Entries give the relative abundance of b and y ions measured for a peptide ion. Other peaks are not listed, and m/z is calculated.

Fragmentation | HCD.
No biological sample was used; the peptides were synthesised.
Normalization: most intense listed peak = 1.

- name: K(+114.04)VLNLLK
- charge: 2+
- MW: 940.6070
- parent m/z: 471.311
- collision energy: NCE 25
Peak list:
peak_mz:147.1128 I:0.50 assignment:y1
peak_mz:260.1969 I:0.17 assignment:y2
peak_mz:342.2136 I:0.23 assignment:b2
peak_mz:373.2809 I:0.08 assignment:y3
peak_mz:455.2976 I:0.12 assignment:b3
peak_mz:487.3239 I:0.21 assignment:y4
peak_mz:569.3406 I:0.08 assignment:b4
peak_mz:600.4079 I:1.00 assignment:y5
peak_mz:682.4246 I:0.33 assignment:b5
peak_mz:699.4763 I:0.22 assignment:y6
peak_mz:795.5087 I:0.34 assignment:b6

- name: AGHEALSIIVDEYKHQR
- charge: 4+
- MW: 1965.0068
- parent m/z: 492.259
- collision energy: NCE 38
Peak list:
peak_mz:175.1190 I:0.29 assignment:y1
peak_mz:220.6219 I:0.04 assignment:y3²⁺
peak_mz:266.1248 I:0.36 assignment:b3
peak_mz:284.6693 I:0.06 assignment:y4²⁺
peak_mz:303.1775 I:0.32 assignment:y2
peak_mz:333.6639 I:0.04 assignment:b7²⁺
peak_mz:366.2010 I:0.18 assignment:y5²⁺
peak_mz:395.1674 I:0.46 assignment:b4
peak_mz:430.7223 I:0.15 assignment:y6²⁺
peak_mz:440.2365 I:1.00 assignment:y3
peak_mz:466.2045 I:0.55 assignment:b5
peak_mz:488.2358 I:0.58 assignment:y7²⁺
peak_mz:537.7700 I:0.60 assignment:y8²⁺
peak_mz:568.3314 I:0.52 assignment:y4
peak_mz:579.2885 I:0.30 assignment:b6
peak_mz:594.3120 I:0.29 assignment:y9²⁺
peak_mz:650.8541 I:0.01 assignment:y10²⁺
peak_mz:666.3206 I:0.43 assignment:b7
peak_mz:731.3947 I:0.44 assignment:y5
peak_mz:779.4046 I:0.08 assignment:b8
peak_mz:860.4373 I:0.29 assignment:y6
peak_mz:975.4643 I:0.62 assignment:y7
peak_mz:1074.5327 I:0.18 assignment:y8
peak_mz:1187.6167 I:0.02 assignment:y9

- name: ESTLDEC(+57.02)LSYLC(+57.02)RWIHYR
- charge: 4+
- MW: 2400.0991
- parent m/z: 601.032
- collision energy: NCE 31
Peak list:
peak_mz:175.1190 I:0.03 assignment:y1
peak_mz:217.0819 I:0.09 assignment:b2
peak_mz:318.1296 I:0.01 assignment:b3
peak_mz:456.2328 I:0.02 assignment:y9³⁺
peak_mz:465.7565 I:0.01 assignment:y6²⁺
peak_mz:475.2412 I:0.05 assignment:y3
peak_mz:485.2434 I:0.03 assignment:y10³⁺
peak_mz:522.9381 I:0.02 assignment:y11³⁺
peak_mz:545.7718 I:0.10 assignment:y7²⁺
peak_mz:576.2817 I:0.08 assignment:y12³⁺
peak_mz:588.3253 I:0.01 assignment:y4
peak_mz:602.3138 I:0.19 assignment:y8²⁺
peak_mz:619.2959 I:0.01 assignment:y13³⁺
peak_mz:657.6382 I:0.06 assignment:y14³⁺
peak_mz:683.8455 I:0.33 assignment:y9²⁺
peak_mz:695.3329 I:0.03 assignment:y15³⁺
peak_mz:727.3615 I:1.00 assignment:y10²⁺
peak_mz:774.4045 I:0.02 assignment:y5
peak_mz:783.9036 I:0.46 assignment:y11²⁺
peak_mz:863.9189 I:0.33 assignment:y12²⁺
peak_mz:928.4402 I:0.10 assignment:y13²⁺
peak_mz:985.9536 I:0.22 assignment:y14²⁺
peak_mz:1042.4957 I:0.02 assignment:y15²⁺

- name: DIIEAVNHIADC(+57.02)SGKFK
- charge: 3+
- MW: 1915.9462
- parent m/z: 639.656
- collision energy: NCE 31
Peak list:
peak_mz:147.1128 I:0.27 assignment:y1
peak_mz:229.1183 I:0.86 assignment:b2
peak_mz:294.1812 I:0.26 assignment:y2
peak_mz:342.2024 I:0.16 assignment:b3
peak_mz:363.6838 I:0.02 assignment:y6²⁺
peak_mz:422.2762 I:0.02 assignment:y3
peak_mz:471.2449 I:0.05 assignment:b4
peak_mz:479.2976 I:0.05 assignment:y4
peak_mz:503.2718 I:0.02 assignment:b9²⁺
peak_mz:542.2820 I:0.02 assignment:b5
peak_mz:566.3297 I:0.07 assignment:y5
peak_mz:581.7873 I:0.14 assignment:y10²⁺
peak_mz:638.8088 I:0.25 assignment:y11²⁺
peak_mz:688.3430 I:0.25 assignment:y12²⁺
peak_mz:723.8616 I:0.72 assignment:y13²⁺
peak_mz:726.3604 I:0.25 assignment:y6
peak_mz:788.3828 I:0.87 assignment:y14²⁺
peak_mz:841.3873 I:0.14 assignment:y7
peak_mz:844.9249 I:1.00 assignment:y15²⁺
peak_mz:912.4244 I:0.46 assignment:y8
peak_mz:1025.5084 I:0.25 assignment:y9
peak_mz:1162.5674 I:0.12 assignment:y10
peak_mz:1276.6102 I:0.09 assignment:y11

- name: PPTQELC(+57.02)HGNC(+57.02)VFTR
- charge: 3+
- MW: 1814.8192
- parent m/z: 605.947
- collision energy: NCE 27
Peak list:
peak_mz:175.1190 I:0.11 assignment:y1
peak_mz:423.2350 I:0.11 assignment:y3
peak_mz:482.2213 I:0.22 assignment:b8²⁺
peak_mz:495.7323 I:0.22 assignment:y8²⁺
peak_mz:510.7320 I:0.17 assignment:b9²⁺
peak_mz:553.2617 I:0.11 assignment:b5
peak_mz:567.7535 I:0.22 assignment:b10²⁺
peak_mz:632.2897 I:0.11 assignment:y10²⁺
peak_mz:647.7688 I:0.11 assignment:b11²⁺
peak_mz:666.3457 I:0.11 assignment:b6
peak_mz:682.3341 I:0.11 assignment:y5
peak_mz:696.8110 I:0.11 assignment:y11²⁺
peak_mz:697.3030 I:0.11 assignment:b12²⁺
peak_mz:760.8403 I:0.17 assignment:y12²⁺
peak_mz:796.3770 I:0.17 assignment:y6
peak_mz:811.3641 I:0.39 assignment:y13²⁺
peak_mz:826.3763 I:0.28 assignment:b7
peak_mz:853.3985 I:0.56 assignment:y7
peak_mz:859.8905 I:1.00 assignment:y14²⁺
peak_mz:990.4574 I:0.11 assignment:y8

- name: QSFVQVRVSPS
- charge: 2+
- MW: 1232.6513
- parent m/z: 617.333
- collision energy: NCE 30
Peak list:
peak_mz:106.0499 I:0.03 assignment:y1
peak_mz:203.1026 I:1.00 assignment:y2
peak_mz:216.0979 I:0.17 assignment:b2
peak_mz:290.1347 I:0.16 assignment:y3
peak_mz:363.1663 I:0.17 assignment:b3
peak_mz:386.7192 I:0.03 assignment:y7²⁺
peak_mz:436.2534 I:0.03 assignment:y8²⁺
peak_mz:462.2347 I:0.05 assignment:b4
peak_mz:516.2853 I:0.03 assignment:b9²⁺
peak_mz:545.3042 I:0.25 assignment:y5
peak_mz:553.3036 I:0.08 assignment:y10²⁺
peak_mz:644.3726 I:0.35 assignment:y6
peak_mz:772.4312 I:0.64 assignment:y7
peak_mz:845.4628 I:0.04 assignment:b7
peak_mz:871.4996 I:0.34 assignment:y8
peak_mz:944.5312 I:0.06 assignment:b8
peak_mz:1018.5680 I:0.39 assignment:y9
peak_mz:1031.5632 I:0.17 assignment:b9
peak_mz:1105.6000 I:0.15 assignment:y10

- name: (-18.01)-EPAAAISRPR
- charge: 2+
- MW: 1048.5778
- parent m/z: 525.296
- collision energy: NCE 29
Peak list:
peak_mz:175.1190 I:0.21 assignment:y1
peak_mz:209.0921 I:0.12 assignment:b2
peak_mz:272.1717 I:0.55 assignment:y2
peak_mz:280.1292 I:0.06 assignment:b3
peak_mz:314.6981 I:0.09 assignment:y5²⁺
peak_mz:350.2166 I:0.12 assignment:y6²⁺
peak_mz:351.1663 I:1.00 assignment:b4
peak_mz:385.7352 I:0.13 assignment:y7²⁺
peak_mz:421.2538 I:0.24 assignment:y8²⁺
peak_mz:422.2034 I:0.95 assignment:b5
peak_mz:428.2728 I:0.05 assignment:y3
peak_mz:515.3049 I:0.36 assignment:y4
peak_mz:535.2875 I:0.13 assignment:b6
peak_mz:622.3195 I:0.05 assignment:b7
peak_mz:628.3889 I:0.21 assignment:y5
peak_mz:699.4260 I:0.20 assignment:y6
peak_mz:778.4206 I:0.39 assignment:b8
peak_mz:841.5002 I:0.06 assignment:y8
peak_mz:875.4734 I:0.08 assignment:b9

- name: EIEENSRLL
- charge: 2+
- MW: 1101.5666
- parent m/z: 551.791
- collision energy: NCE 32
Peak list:
peak_mz:132.1019 I:0.09 assignment:y1
peak_mz:243.1339 I:0.17 assignment:b2
peak_mz:245.1860 I:0.04 assignment:y2
peak_mz:372.1765 I:0.02 assignment:b3
peak_mz:401.2871 I:0.07 assignment:y3
peak_mz:488.3191 I:0.25 assignment:y4
peak_mz:602.3621 I:0.47 assignment:y5
peak_mz:731.4046 I:0.57 assignment:y6
peak_mz:858.3952 I:0.02 assignment:b7
peak_mz:860.4472 I:1.00 assignment:y7
peak_mz:973.5313 I:0.02 assignment:y8